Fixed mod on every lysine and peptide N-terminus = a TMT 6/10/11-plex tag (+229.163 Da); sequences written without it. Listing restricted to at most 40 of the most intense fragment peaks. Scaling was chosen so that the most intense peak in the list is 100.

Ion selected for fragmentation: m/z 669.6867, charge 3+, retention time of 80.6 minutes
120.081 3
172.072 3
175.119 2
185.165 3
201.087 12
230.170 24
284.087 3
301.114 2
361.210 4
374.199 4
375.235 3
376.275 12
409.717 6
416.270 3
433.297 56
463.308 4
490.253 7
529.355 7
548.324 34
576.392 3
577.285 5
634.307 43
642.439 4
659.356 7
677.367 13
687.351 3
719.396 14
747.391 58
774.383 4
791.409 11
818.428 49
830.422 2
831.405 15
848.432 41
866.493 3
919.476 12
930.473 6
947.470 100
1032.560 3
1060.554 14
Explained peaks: 172.072 -> int GN, 201.087 -> int AE, 230.170 -> intact tag, 301.114 -> int GNE, 361.210 -> b1, 376.275 -> y1, 416.270 -> y2-17, 433.297 -> y2, 490.253 -> b2, 548.324 -> y3, 577.285 -> b3, 634.307 -> b4, 659.356 -> y4-18, 677.367 -> y4, 719.396 -> a5, 747.391 -> b5, 774.383 -> y5-17, 791.409 -> y5, 818.428 -> b6, 830.422 -> y6-18, 831.405 -> y6-17, 848.432 -> y6, 919.476 -> a7, 930.473 -> y7-17, 947.470 -> b7, 1032.560 -> a8, 1060.554 -> b8
Top candidate: MESGIAEIVGNEDGK - 0.99
Elemental formula: C79[13C]8H145N19[15N]2O30S; Error: -0.7 ppm; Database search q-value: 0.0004

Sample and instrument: Organism(s): Drosophila melanogaster. The sample: run type: fraction series; strain: w1118; material: thorax (skeletal muscle), male; mixed conditions: age 1 week and 8 weeks; fraction: 8. Proteins were subjected to digestion with trypsin. Recorded with HCD fragmentation (instrument: Orbitrap Fusion).